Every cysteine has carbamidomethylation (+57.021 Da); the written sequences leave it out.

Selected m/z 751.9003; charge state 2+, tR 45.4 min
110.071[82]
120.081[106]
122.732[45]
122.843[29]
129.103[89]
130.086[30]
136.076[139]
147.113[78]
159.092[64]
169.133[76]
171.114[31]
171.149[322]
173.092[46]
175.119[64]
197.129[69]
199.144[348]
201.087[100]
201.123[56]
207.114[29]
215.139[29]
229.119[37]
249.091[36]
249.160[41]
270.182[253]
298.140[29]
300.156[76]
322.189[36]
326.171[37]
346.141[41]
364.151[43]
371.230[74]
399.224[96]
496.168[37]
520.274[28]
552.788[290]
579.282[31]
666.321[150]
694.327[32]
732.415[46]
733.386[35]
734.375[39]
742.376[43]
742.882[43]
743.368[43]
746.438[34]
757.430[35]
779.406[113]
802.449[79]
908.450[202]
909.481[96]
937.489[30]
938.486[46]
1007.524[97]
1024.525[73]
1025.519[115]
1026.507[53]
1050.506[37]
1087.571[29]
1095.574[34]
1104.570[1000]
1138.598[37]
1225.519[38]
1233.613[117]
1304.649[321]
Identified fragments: y1+ (175.119), y2+ (322.189), y5+ (666.321), y6+ (779.406), y7+ (908.450), y8+ (1007.524), y9+ (1104.570), y9++ (552.788), y10+ (1233.613), y11+ (1304.649), b2+ (199.144), b3+ (270.182), b4+ (399.224), a2+ (171.149), a4+ (371.230), internal PV-CO (169.133), internal VA (171.114), internal AE-CO (173.092), internal PV (197.129), internal AE (201.087), internal LS (201.123), internal VE (229.119), internal AEP (298.140), internal VAE (300.156), internal EPV (326.171), imm. F (120.081)
Best match: VVAEPVELSQEFR
Chance of being right: 99%
Molecular formula: C67H107N17O22
Calculated mass: 1501.7777 Da
Matched intensity: 69%
Backbone bonds with an ion: 9 of 12
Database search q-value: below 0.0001
Observed mass: 1501.786 Da
Order not fixed by the main ion series: S9-E11

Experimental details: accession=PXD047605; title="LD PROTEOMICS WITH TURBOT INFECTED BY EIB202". The sample was prepared from Scophthalmus maximus. Conditions of this sample: material: liver lipid droplets; time: 48 hours post-injection; treatment: PBS injection (control). Peptides were generated by digestion with trypsin. Fragmentation: HCD; instrument: Q Exactive HF.